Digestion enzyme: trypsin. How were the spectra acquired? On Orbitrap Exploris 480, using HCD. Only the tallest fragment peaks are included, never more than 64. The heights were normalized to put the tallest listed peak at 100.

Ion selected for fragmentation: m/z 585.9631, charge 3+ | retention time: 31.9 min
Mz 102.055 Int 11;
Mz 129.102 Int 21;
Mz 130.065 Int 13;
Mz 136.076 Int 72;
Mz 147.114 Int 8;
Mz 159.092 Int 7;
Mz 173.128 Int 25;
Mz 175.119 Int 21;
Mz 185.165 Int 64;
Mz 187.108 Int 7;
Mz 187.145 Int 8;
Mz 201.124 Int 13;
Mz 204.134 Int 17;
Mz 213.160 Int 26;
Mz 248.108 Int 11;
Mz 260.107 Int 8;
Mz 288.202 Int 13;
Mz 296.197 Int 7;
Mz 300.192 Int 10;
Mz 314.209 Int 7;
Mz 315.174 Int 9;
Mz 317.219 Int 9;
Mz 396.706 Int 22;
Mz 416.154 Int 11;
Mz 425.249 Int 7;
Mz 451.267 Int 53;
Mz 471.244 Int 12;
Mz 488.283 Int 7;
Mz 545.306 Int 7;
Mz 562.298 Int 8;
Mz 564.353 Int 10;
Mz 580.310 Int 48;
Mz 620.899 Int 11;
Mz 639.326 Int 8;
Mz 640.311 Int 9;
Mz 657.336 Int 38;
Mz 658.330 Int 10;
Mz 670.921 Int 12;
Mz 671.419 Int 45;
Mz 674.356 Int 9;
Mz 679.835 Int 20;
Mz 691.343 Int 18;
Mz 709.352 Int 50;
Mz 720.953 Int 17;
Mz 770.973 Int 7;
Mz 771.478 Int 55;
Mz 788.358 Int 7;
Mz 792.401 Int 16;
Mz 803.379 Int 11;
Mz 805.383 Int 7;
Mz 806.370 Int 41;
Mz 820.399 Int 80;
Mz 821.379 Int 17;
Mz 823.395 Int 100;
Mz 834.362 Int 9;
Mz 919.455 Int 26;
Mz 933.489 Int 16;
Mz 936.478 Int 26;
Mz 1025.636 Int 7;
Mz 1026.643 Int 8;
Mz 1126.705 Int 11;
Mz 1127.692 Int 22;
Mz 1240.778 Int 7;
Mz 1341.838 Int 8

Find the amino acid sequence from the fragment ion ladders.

The uncharged mass of the precursor at m/z 585.9631 (3+) is 1754.867 Da.

y ladder as read from the C-terminus, with water plus a proton (19.018) as the base:
y1 175.119: +156.101 = R
y2 288.202: +113.083 = L/I
y3 451.267: +163.065 = Y
y4 580.310: +129.043 = E
y5 709.352: +129.042 = E
y6 823.395: +114.043 = N
y7 936.478: +113.083 = L/I
MH+ minus the last y ion: 819.40 = a gap that this step does not resolve

b series from the N-terminal end, starting value H+ (1.007):
b? 657.336: +656.329 = a gap that this step does not resolve
b? 820.399: +163.063 = Y
b? 933.489: +113.090 = L/I

Putting the steps together: <gap 656.329>YLNEEYLR. This is not a full sequence. I and L are not distinguished.

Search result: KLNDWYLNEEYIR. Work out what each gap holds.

656.329 = KLNDW (calculated 656.328)
Peptide mass: 1754.863 Da (calculated).

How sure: almost certain, 99%
Ions assigned: {"175.119": "y1+", "288.202": "y2+", "451.267": "y3+", "580.310": "y4+", "709.352": "y5+", "823.395": "y6+", "936.478": "y7+", "657.336": "b5+", "820.399": "b6+", "933.489": "b7+", "562.298": "y4-H2O+", "691.343": "y5-H2O+", "805.383": "y6-H2O+", "806.370": "y6-NH3+", "919.455": "y7-NH3+", "639.326": "b5-H2O+", "640.311": "b5-NH3+", "803.379": "b6-NH3+", "792.401": "a6+", "416.154": "internal-NDW", "102.055": "immonium E", "136.076": "immonium Y", "159.092": "immonium W"}